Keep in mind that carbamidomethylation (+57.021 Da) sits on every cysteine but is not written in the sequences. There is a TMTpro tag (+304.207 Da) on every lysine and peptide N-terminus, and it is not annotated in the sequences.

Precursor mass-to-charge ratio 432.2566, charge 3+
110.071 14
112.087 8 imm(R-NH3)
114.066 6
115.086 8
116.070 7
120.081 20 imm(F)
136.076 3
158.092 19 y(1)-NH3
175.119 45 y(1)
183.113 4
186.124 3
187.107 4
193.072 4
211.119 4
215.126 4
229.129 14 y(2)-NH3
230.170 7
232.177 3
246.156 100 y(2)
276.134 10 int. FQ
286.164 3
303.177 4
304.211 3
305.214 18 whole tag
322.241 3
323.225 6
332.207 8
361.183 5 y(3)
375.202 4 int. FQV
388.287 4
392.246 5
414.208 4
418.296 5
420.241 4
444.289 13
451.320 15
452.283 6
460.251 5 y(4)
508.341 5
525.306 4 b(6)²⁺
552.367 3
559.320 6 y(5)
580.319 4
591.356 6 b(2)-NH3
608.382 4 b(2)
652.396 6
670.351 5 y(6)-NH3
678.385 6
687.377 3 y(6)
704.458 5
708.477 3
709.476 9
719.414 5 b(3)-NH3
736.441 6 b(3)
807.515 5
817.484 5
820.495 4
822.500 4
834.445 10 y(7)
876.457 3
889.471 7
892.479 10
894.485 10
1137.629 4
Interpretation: RFQVVDAR - 99%
Precursor mass error: +0.1 ppm
Cleavages seen: 7 of 7
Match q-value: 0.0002
Protein match: 3-mercaptopyruvate sulfurtransferase (Mpst, Q99J99)
Location: 177-184

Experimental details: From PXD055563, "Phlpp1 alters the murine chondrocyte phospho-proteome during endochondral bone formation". Sampled organism(s): Mus musculus. Digested with trypsin. The spectra were recorded on Orbitrap Fusion Lumos.